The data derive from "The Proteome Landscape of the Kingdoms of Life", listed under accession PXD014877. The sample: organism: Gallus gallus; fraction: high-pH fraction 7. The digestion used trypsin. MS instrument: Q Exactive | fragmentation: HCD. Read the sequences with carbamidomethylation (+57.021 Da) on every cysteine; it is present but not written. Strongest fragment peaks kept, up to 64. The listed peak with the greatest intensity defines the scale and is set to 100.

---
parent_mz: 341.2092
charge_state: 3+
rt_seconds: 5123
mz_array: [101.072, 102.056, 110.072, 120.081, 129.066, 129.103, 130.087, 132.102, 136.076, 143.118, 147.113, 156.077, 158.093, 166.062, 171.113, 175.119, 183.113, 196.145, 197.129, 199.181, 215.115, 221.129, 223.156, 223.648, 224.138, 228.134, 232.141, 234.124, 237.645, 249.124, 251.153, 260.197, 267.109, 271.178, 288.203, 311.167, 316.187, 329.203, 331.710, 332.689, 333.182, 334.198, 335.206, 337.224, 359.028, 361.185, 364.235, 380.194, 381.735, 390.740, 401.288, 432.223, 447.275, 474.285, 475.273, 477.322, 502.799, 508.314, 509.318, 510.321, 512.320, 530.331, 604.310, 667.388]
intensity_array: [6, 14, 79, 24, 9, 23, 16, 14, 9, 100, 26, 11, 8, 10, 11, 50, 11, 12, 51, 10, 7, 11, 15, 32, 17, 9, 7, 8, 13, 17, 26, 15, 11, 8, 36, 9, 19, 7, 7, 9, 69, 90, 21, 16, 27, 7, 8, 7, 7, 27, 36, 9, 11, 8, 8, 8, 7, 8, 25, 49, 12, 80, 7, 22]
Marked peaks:
| m/z | ion |
|---|---|
| 101.072 | a1 |
| 102.056 | immonium E |
| 110.072 | immonium H |
| 158.093 | y1-17 |
| 175.119 | y1 |
| 223.156 | LH-28 internal |
| 224.138 | b2-18 |
| 237.645 | b4-18^2 |
| 251.153 | LH internal |
| 267.109 | HE internal |
| 271.178 | y2-17 |
| 288.203 | y2 |
| 334.198 | y5^2 |
| 335.206 | prec-18^3 |
| 337.224 | b3-18 |
| 364.235 | LLH internal |
| 380.194 | LHE internal |
| 381.735 | y6-18^2 |
| 390.740 | y6^2 |
| 401.288 | y3 |
| 474.285 | b4-18 |
| 512.320 | y4-18 |
| 530.331 | y4 |
| 604.310 | b5-17 |
| 667.388 | y5 |
Candidate peptides:
1) QLLHEIIR, 95%
PTMs: none | Molecular formula: C46H80N14O12 | Calculated monoisotopic mass: 1020.6080 Da | Mass error: -2.2 ppm | Backbone bonds with an ion: 6 of 7 | Observed mass: 1020.606 Da